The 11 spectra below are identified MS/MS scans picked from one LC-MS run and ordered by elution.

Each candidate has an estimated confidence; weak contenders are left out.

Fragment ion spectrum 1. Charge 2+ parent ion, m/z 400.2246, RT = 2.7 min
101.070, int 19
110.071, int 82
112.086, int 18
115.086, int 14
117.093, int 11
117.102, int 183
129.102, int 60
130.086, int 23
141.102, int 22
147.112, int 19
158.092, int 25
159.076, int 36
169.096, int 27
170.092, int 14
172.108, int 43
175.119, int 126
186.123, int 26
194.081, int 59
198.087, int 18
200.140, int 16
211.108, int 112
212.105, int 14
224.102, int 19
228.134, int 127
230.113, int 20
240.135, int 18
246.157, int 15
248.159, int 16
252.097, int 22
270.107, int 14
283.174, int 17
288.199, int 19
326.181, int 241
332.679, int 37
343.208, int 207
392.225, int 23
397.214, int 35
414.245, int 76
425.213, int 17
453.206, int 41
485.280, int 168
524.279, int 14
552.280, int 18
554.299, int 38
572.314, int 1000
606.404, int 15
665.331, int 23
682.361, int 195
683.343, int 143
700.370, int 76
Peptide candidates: {"VQSAAPAR": "90%"}
Elemental formula: C33H58N12O11
Monoisotopic mass: 798.4348 Da
Explained intensity: 76%
Bonds covered: 7 of 7
Peaks accounted for: 101.070 is imm. Q, 112.086 is imm. R-17, 141.102 is internal-AP-28, 158.092 is y1-17, 159.076 is internal-SA, 169.096 is internal-AP, 175.119 is y1, 200.140 is a2, 211.108 is b2-17, 212.105 is internal-SAA-18, 228.134 is b2, 230.113 is internal-SAA, 240.135 is internal-AAP, 246.157 is y2, 326.181 is y3-17, 343.208 is y3, 397.214 is y4-17, 414.245 is y4, 485.280 is y5, 572.314 is y6, 682.361 is y7-18, 683.343 is y7-17, 700.370 is y7

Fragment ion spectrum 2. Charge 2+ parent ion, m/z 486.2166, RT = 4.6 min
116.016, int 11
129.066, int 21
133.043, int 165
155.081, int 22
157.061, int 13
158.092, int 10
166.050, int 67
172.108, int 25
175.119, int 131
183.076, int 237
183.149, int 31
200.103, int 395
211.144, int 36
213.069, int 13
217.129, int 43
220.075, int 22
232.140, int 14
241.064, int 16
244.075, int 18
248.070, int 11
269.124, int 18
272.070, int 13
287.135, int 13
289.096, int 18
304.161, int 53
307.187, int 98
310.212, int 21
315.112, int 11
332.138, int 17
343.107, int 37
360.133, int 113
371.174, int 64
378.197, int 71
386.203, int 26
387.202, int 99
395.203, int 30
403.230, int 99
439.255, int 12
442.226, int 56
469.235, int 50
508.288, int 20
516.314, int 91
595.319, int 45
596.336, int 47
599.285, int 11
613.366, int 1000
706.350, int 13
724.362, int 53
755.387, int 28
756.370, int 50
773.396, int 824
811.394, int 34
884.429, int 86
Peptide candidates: {"C[Carbamidomethyl]SESLYGR": "90%"}
Elemental formula: C39H62N12O15S
Monoisotopic mass: 970.4178 Da
Explained intensity: 12%
Bonds covered: 7 of 7
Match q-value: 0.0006
Peaks accounted for: 133.043 is a1, 158.092 is y1-17, 175.119 is y1, 220.075 is a2, 232.140 is y2, 248.070 is b2, 395.203 is y3, 508.288 is y4, 595.319 is y5, 706.350 is y6-18, 724.362 is y6, 811.394 is y7

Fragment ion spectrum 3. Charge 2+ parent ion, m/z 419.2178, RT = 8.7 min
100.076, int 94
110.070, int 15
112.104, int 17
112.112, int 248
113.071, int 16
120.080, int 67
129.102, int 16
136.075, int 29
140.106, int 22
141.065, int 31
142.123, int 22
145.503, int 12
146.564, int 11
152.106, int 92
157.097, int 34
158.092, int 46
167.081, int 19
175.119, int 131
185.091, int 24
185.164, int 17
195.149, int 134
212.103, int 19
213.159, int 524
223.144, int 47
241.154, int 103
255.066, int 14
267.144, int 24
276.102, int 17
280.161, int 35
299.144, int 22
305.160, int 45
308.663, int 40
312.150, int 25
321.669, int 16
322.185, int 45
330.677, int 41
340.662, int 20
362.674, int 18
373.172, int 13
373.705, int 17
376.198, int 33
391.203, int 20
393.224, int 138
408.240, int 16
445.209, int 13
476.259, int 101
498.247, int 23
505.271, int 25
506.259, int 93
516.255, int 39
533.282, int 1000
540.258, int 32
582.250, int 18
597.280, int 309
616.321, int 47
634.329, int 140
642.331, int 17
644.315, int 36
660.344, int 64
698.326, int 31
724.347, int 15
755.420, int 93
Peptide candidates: {"LSPM[Oxidation]AFR": "98%"}
Elemental formula: C37H60N10O10S
Monoisotopic mass: 836.4215 Da
Explained intensity: 20%
Bonds covered: 5 of 6
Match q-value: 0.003
Peaks accounted for: 120.080 is imm. F, 158.092 is y1-17, 175.119 is y1, 280.161 is b3-18, 305.160 is y2-17, 322.185 is y2, 330.677 is y6-64^2, 362.674 is y6^2, 376.198 is y3-17, 393.224 is y3, 445.209 is b4, 476.259 is y4-64, 498.247 is b5-18, 516.255 is b5, 540.258 is y4, 660.344 is y6-64, 724.347 is y6

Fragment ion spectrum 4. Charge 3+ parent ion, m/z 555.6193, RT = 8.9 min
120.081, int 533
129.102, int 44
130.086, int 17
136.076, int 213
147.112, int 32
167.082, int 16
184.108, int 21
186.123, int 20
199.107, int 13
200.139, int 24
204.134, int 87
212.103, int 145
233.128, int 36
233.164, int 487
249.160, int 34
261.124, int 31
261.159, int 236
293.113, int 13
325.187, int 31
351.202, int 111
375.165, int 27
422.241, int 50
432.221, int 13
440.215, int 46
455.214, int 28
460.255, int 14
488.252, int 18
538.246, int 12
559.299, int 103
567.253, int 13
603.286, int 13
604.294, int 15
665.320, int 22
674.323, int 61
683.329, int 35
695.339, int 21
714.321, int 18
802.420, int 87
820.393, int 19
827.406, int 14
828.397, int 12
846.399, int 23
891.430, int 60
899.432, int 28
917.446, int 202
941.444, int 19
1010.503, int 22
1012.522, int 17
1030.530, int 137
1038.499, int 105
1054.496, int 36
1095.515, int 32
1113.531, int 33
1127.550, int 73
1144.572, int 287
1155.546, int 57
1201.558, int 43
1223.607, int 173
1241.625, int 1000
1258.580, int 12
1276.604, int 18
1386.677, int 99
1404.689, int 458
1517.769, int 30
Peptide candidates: {"FLYPNIDKDHAFGK": "99%"}
Elemental formula: C79H113N19O21
Monoisotopic mass: 1663.8358 Da
Explained intensity: 86%
Bonds covered: 13 of 13
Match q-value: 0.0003
Peaks accounted for: 120.081 is imm. F, 129.102 is y1-18, 130.086 is y1-17, 136.076 is imm. Y, 147.112 is y1, 184.108 is internal-PN-28, 186.123 is y2-18, 204.134 is y2, 212.103 is internal-PN, 233.128 is internal-YP-28, 233.164 is a2, 261.124 is internal-YP, 261.159 is b2, 325.187 is internal-PNI, 351.202 is y3, 375.165 is internal-YPN, 422.241 is y4, 440.215 is internal-PNID, 488.252 is internal-LYPN, 559.299 is y5, 674.323 is y6, 802.420 is y7, 846.399 is b7-17, 899.432 is y8-18, 917.446 is y8, 1012.522 is y9-18, 1030.530 is y9, 1127.550 is y10-17, 1144.572 is y10, 1223.607 is y11-18, 1241.625 is y11, 1386.677 is y12-18, 1404.689 is y12, 1517.769 is y13

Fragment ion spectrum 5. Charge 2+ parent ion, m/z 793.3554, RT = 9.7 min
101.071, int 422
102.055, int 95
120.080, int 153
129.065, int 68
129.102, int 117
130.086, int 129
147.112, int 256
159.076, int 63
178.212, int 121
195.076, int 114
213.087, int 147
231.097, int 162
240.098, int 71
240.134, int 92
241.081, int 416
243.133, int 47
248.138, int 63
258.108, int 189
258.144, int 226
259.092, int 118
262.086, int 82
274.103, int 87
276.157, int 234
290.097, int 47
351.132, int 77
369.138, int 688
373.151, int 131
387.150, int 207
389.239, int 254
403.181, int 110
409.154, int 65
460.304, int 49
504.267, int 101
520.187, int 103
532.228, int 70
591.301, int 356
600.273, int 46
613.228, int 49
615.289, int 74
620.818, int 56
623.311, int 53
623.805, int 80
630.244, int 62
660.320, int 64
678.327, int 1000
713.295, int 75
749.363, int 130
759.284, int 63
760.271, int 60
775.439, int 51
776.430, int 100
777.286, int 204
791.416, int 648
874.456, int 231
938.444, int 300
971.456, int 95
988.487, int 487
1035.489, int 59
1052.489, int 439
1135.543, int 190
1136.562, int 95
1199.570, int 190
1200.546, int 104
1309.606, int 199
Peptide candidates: {"EEQFNM[Oxidation]LSSDLEK": "99%"}
Elemental formula: C66H104N16O27S
Monoisotopic mass: 1584.6978 Da
Explained intensity: 72%
Bonds covered: 11 of 12
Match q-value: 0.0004
Peaks accounted for: 101.071 is imm. Q, 102.055 is a1, 120.080 is imm. F, 129.102 is y1-18, 130.086 is y1-17, 147.112 is y1, 231.097 is a2, 240.098 is internal-EQ-18, 241.081 is b2-18, 243.133 is internal-LE, 258.108 is internal-EQ, 258.144 is y2-18, 259.092 is b2, 262.086 is internal-NM[Oxidation], 276.157 is y2, 290.097 is internal-SSD, 369.138 is b3-18, 387.150 is b3, 389.239 is y3, 403.181 is internal-LSSD, 409.154 is internal-FNM[Oxidation], 504.267 is y4, 591.301 is y5, 600.273 is y10^2, 630.244 is b5-18, 660.320 is y6-18, 678.327 is y6, 777.286 is b6-18, 791.416 is y7, 874.456 is y8-64, 938.444 is y8, 1052.489 is y9, 1199.570 is y10, 1309.606 is y11-18

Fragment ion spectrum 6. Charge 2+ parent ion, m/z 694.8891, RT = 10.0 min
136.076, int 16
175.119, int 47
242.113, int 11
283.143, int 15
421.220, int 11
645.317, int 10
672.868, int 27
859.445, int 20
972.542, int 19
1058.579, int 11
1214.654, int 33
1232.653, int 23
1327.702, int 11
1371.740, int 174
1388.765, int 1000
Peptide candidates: {"RC[Carbamidomethyl]NTLITLIER": "90%"}
Elemental formula: C58H105N19O18S
Monoisotopic mass: 1387.7606 Da
Explained intensity: 81%
Bonds covered: 5 of 10
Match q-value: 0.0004
Peaks accounted for: 175.119 is y1, 421.220 is b7-18^2, 645.317 is b5, 859.445 is b7, 972.542 is b8, 1214.654 is b10, 1232.653 is y10, 1388.765 is parent

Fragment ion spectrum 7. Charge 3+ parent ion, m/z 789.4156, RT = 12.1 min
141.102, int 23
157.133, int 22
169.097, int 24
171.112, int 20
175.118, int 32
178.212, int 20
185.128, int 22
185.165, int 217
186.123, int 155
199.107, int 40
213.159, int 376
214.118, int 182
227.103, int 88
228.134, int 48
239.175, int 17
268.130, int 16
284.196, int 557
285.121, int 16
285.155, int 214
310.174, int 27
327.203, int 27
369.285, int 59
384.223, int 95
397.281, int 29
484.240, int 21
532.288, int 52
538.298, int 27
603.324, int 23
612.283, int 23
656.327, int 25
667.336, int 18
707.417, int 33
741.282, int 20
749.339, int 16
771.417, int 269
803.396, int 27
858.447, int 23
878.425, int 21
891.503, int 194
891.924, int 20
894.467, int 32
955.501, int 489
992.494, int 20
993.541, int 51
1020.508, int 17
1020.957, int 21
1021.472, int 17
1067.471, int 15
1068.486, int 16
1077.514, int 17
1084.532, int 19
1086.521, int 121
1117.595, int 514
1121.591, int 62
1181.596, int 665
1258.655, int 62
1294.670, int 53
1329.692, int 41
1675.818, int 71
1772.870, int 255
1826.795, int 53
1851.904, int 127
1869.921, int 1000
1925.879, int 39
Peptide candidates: {"NVAVIPPGTGMAHQVNLEYLSR": "99%"}
Elemental formula: C104H168N30O31S
Monoisotopic mass: 2365.2212 Da
Explained intensity: 61%
Bonds covered: 14 of 21
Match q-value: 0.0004
Peaks accounted for: 171.112 is internal-VA, 175.118 is y1, 185.165 is internal-VI-28, 186.123 is a2, 213.159 is internal-VI, 214.118 is b2, 228.134 is internal-QV, 268.130 is b3-17, 284.196 is internal-AVI, 285.155 is b3, 327.203 is internal-VNL, 384.223 is b4, 538.298 is y4, 667.336 is y5, 878.425 is y16-17^2, 894.467 is y7, 993.541 is y8, 1020.508 is b11-17, 1117.595 is y21-18^2, 1121.591 is y9, 1258.655 is y10, 1329.692 is y11, 1675.818 is y15, 1772.870 is y16, 1851.904 is y17-18, 1869.921 is y17

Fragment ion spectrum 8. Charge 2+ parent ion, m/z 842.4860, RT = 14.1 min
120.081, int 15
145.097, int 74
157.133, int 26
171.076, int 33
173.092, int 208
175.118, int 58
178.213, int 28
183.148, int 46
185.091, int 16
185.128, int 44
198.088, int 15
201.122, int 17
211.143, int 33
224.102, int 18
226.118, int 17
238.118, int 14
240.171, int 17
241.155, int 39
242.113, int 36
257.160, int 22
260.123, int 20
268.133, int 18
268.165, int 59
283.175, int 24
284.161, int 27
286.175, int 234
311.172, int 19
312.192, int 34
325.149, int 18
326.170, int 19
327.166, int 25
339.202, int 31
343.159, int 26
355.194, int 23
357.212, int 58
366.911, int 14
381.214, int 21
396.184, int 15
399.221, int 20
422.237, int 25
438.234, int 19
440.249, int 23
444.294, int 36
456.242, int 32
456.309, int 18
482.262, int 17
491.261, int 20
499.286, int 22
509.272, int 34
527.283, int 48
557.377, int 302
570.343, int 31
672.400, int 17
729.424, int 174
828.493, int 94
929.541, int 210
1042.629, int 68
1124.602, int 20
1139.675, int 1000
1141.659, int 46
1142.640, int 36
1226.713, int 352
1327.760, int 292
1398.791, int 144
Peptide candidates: {"TALATSPITVGDLGIVR": "99%"}
Elemental formula: C74H130N20O24
Monoisotopic mass: 1682.9567 Da
Explained intensity: 85%
Bonds covered: 13 of 16
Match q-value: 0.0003
Peaks accounted for: 145.097 is a2, 157.133 is internal-AL-28, 173.092 is b2, 175.118 is y1, 183.148 is internal-PI-28, 185.091 is internal-SP, 185.128 is internal-AL, 201.122 is internal-TV, 211.143 is internal-PI, 242.113 is internal-ATS-18, 257.160 is y2-17, 260.123 is internal-ATS, 268.165 is b3-18, 286.175 is b3, 312.192 is internal-PIT, 339.202 is b4-18, 343.159 is internal-GDLG, 357.212 is b4, 399.221 is internal-TSPI, 440.249 is b5-18, 444.294 is y4, 527.283 is b6-18, 557.377 is y5, 570.343 is y11^2, 672.400 is y6, 729.424 is y7, 828.493 is y8, 929.541 is y9, 1042.629 is y10, 1139.675 is y11, 1226.713 is y12, 1327.760 is y13, 1398.791 is y14

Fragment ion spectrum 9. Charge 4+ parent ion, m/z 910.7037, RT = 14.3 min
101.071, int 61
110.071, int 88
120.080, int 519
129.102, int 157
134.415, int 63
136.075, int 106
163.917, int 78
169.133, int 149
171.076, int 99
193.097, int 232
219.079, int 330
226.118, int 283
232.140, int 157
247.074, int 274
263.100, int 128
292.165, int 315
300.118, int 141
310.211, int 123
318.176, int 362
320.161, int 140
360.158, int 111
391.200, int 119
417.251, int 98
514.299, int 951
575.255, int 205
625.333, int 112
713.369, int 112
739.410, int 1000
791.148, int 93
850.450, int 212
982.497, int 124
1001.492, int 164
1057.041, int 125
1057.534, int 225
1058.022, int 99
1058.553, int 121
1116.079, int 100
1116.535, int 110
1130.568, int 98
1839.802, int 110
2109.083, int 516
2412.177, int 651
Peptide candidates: {"DMLNTPLC[Carbamidomethyl]PSHSSLHPVLLPSDVFDQPQPVGNK": "90%"}
Elemental formula: C160H251N43O50S2
Monoisotopic mass: 3638.7861 Da
Explained intensity: 66%
Bonds covered: 10 of 32
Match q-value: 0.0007
Peaks accounted for: 101.071 is imm. Q, 110.071 is imm. H, 120.080 is imm. F, 129.102 is y1-18, 219.079 is a2, 226.118 is internal-QP, 247.074 is b2, 300.118 is internal-PSD, 310.211 is internal-PVL, 318.176 is y3, 360.158 is b3, 417.251 is y4, 514.299 is y5, 575.255 is b5, 625.333 is y6-17, 739.410 is y7, 850.450 is y8-17, 982.497 is y9, 1057.041 is b19^2, 1057.534 is b19^2 iso1, 2412.177 is b22

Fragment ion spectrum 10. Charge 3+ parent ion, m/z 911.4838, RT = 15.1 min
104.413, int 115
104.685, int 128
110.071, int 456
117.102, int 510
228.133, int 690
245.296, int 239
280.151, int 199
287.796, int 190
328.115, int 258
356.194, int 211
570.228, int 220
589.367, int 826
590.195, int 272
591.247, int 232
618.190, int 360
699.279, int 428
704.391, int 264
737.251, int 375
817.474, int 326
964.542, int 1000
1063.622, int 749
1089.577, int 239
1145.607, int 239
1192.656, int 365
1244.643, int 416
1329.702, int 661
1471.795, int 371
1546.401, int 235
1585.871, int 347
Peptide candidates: {"VQQAQDLDHIIAAHEVFLDTIISR": "90%"}
Elemental formula: C121H194N34O38
Monoisotopic mass: 2731.4293 Da
Explained intensity: 60%
Bonds covered: 11 of 23
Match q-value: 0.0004
Peaks accounted for: 110.071 is imm. H, 228.133 is b2, 356.194 is b3, 589.367 is y5, 704.391 is y6, 817.474 is y7, 964.542 is y8, 1063.622 is y9, 1089.577 is y19^2, 1192.656 is y10, 1244.643 is b11-17, 1329.702 is y11, 1471.795 is y13

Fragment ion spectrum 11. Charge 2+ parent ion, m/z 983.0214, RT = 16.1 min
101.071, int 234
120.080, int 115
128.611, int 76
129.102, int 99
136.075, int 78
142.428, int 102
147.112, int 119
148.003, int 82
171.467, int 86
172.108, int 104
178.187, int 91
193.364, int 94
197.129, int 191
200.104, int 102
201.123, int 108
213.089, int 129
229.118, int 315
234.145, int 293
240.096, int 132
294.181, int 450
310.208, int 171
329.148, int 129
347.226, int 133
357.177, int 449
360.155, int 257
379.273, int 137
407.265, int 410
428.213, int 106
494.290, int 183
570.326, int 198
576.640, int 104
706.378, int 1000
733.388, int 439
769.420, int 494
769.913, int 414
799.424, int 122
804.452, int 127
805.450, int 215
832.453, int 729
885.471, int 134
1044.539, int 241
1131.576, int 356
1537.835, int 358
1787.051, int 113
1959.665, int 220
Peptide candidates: {"VEQAPPVIYYVPDFISK": "99%"}
Elemental formula: C95H141N19O26
Monoisotopic mass: 1964.0295 Da
Explained intensity: 69%
Bonds covered: 10 of 16
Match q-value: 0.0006
Peaks accounted for: 101.071 is imm. Q, 120.080 is imm. F, 129.102 is y1-18, 136.075 is imm. Y, 147.112 is y1, 172.108 is internal-QA-28, 197.129 is internal-PV, 200.104 is internal-QA, 201.123 is a2, 213.089 is internal-PD, 229.118 is b2, 234.145 is y2, 294.181 is internal-PPV, 329.148 is internal-EQA, 347.226 is y3, 357.177 is b3, 360.155 is internal-PDF, 407.265 is internal-PPVI, 428.213 is b4, 494.290 is y4, 570.326 is internal-PPVIY, 706.378 is y6, 733.388 is internal-PPVIYY, 769.420 is y13^2, 805.450 is y7, 1131.576 is y9, 1537.835 is y13

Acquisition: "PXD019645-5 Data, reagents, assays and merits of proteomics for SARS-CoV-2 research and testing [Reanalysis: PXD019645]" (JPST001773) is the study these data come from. Proteins were digested with trypsin. The instrument used was Orbitrap Fusion Lumos.